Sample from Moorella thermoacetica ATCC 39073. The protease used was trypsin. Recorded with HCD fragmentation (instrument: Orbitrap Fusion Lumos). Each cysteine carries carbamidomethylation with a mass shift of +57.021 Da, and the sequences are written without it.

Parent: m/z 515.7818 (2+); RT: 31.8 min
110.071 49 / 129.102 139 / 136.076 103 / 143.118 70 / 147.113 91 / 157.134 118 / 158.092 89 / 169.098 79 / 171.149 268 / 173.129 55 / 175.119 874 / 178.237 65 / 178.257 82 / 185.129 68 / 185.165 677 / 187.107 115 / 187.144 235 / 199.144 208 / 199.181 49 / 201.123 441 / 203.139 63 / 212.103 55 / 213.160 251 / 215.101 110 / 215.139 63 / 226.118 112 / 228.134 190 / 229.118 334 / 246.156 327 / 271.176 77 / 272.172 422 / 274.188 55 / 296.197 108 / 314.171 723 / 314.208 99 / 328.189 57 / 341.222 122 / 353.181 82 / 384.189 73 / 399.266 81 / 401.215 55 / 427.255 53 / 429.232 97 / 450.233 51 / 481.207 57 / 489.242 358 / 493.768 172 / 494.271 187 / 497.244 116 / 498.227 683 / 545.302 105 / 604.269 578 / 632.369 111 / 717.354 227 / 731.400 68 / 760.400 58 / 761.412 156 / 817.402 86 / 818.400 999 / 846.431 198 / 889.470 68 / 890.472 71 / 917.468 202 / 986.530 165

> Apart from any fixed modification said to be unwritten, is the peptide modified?
No reportable modification.

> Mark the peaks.
175.119: y1, 246.156: y2, 489.242: y5, 604.269: y6, 717.354: y7, 818.400: y8, 917.468: y9, 213.160: b2, 314.208: b3, 158.092: y1-NH3, 450.233: y9-H2O 2+, 296.197: b3-H2O, 185.165: a2, 429.232: int. VTID

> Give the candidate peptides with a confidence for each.
LVTIDGADAR (confidence 0.99)

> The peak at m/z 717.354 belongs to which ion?
The ion observed at m/z 717.354 is y7. It represents the last 7 residues (IDGADAR), charge 1+.

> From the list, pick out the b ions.
b2 and b3.

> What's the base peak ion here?
That peak, m/z 818.400, is y8: the last 8 residues (TIDGADAR), charge 1+.